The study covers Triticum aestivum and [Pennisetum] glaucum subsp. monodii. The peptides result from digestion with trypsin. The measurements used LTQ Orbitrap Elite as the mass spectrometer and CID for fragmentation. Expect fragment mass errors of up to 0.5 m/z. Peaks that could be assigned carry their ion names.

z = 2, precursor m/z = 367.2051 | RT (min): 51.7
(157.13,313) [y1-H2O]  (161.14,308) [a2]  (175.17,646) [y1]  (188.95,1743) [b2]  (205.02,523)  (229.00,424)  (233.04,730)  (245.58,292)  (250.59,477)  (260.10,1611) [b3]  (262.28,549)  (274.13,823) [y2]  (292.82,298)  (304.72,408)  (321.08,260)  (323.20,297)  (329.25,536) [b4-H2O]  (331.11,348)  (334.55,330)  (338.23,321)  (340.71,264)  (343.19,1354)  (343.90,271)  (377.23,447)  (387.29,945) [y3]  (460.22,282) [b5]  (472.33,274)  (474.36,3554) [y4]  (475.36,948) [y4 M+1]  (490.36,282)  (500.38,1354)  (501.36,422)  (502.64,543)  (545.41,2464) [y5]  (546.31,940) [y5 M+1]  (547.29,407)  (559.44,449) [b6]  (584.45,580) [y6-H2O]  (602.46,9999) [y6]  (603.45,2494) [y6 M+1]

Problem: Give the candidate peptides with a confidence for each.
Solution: MGASLVR (confidence 0.95)

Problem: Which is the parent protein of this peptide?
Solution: Peroxidase (CFC21_028105, A0A9R1JEJ6, Triticum aestivum), residues 84 to 90; it is shared, with other genes numbering 10.

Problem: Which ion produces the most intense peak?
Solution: m/z 602.46 is identified as y6, representing the last 6 residues (GASLVR), charge 1+.

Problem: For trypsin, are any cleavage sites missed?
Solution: No missed cleavages.